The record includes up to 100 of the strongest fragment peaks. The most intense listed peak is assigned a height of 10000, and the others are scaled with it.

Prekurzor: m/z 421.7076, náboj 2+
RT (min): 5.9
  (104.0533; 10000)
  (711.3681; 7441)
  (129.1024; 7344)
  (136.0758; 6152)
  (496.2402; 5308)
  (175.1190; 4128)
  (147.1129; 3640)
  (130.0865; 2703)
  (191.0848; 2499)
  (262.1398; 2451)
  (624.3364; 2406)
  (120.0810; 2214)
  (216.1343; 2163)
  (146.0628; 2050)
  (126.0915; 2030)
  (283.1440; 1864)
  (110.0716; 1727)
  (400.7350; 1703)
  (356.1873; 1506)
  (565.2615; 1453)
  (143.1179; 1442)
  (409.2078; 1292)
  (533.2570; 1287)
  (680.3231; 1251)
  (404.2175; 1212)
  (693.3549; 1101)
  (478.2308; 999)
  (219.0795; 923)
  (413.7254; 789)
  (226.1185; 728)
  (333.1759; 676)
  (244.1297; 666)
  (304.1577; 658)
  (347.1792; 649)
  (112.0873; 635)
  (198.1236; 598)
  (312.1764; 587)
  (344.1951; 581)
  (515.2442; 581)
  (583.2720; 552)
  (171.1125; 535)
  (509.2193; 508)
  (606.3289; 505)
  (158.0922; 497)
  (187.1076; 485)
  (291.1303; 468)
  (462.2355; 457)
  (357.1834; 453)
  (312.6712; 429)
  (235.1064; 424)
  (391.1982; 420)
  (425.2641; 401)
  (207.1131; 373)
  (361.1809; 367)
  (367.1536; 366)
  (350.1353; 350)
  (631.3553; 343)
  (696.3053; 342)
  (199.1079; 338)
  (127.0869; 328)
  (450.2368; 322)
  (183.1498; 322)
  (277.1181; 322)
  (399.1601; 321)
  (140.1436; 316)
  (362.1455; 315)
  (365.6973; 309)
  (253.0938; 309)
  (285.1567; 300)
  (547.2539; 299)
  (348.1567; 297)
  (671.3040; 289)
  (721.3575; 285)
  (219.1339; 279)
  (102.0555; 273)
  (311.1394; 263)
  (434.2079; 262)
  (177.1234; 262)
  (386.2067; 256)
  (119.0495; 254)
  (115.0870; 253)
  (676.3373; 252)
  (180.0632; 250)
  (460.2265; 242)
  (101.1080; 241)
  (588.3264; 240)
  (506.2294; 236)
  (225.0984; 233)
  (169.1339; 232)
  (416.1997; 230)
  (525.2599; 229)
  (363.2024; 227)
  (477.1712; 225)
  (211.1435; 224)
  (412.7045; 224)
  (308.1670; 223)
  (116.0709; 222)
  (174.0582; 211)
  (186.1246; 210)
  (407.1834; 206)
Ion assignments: 147.1129 -> y1 | 262.1398 -> y2 | 409.2078 -> y3 | 496.2402 -> y4 | 624.3364 -> y5 | 312.6712 -> y5 2+ | 711.3681 -> y6 | 356.1873 -> y6 2+ | 219.0795 -> b2 | 434.2079 -> b4 | 696.3053 -> b6 | 129.1024 -> y1-H2O | 130.0865 -> y1-NH3 | 244.1297 -> y2-H2O | 391.1982 -> y3-H2O | 478.2308 -> y4-H2O | 606.3289 -> y5-H2O | 304.1577 -> y5-NH3 2+ | 693.3549 -> y6-H2O | 416.1997 -> b4-H2O | 191.0848 -> a2 | 412.7045 -> parent-H2O 2+ | 198.1236 -> int(SK-H2O) | 207.1131 -> int(SF-CO) | 216.1343 -> int(SK) | 235.1064 -> int(SF) | 350.1353 -> int(SFD) | 363.2024 -> int(KSF) | 450.2368 -> int(SKSF) | 101.1080 -> immonium K | 104.0533 -> immonium M | 120.0810 -> immonium F
ID: MSKSFDK (high)
Precursor mass error: +0.3 ppm
Explained intensity: 56%
Bonds covered: 6 of 6
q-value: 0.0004
Protein match: Membrane protein (SCO2067, Q9S2S3)
Location: 223-229
Species: Streptomyces coelicolor
Measured neutral mass: 841.401 Da

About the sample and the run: Sampled organism(s): Streptomyces coelicolor. Conditions of this sample: strain: M145; material: mycelium cells; medium: TSB with 50 mM glucose; time: log phase, 2 days. Peptides were generated by digestion with trypsin. Spectra were acquired by HCD fragmentation; the instrument was Q Exactive HF-X.